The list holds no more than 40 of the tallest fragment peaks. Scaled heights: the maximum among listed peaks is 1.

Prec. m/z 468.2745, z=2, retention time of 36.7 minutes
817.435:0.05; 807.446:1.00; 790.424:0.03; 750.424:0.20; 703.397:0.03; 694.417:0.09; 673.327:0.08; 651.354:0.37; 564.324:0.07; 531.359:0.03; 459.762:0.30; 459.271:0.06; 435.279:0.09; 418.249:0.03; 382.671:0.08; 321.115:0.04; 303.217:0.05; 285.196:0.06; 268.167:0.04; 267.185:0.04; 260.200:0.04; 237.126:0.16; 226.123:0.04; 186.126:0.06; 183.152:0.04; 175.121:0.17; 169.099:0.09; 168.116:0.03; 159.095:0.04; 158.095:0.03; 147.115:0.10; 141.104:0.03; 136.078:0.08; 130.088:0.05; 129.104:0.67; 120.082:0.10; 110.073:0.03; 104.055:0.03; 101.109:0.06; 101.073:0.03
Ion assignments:
175.121 → y1
435.279 → y3
564.324 → y4
651.354 → y5
750.424 → y6
807.446 → y7
186.126 → b2
285.196 → b3
158.095 → y1-NH3
418.249 → y3-NH3
790.424 → y7-NH3
168.116 → b2-H2O
169.099 → b2-NH3
267.185 → b3-H2O
268.167 → b3-NH3
101.109 → a1
459.271 → p-H2O^2
459.762 → p-NH3^2
120.082 → immonium F
Peptide matches:
1. KGVSEFLR - 0.99
Modified residues: none
Monoisotopic mass: 934.5236 Da
Precursor error: +11.6 ppm
Explained intensity: 61%
Cleavages seen: 6 of 7
Residues whose order the peaks leave open: F6-L7

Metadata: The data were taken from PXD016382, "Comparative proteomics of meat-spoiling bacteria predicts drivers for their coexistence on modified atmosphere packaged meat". Sample conditions: material: bacterial cells; medium: meat simulation medium; time: exponential growth phase. Protein digestion was performed with trypsin. Precursors were fragmented using HCD; instrument: Q Exactive HF-X.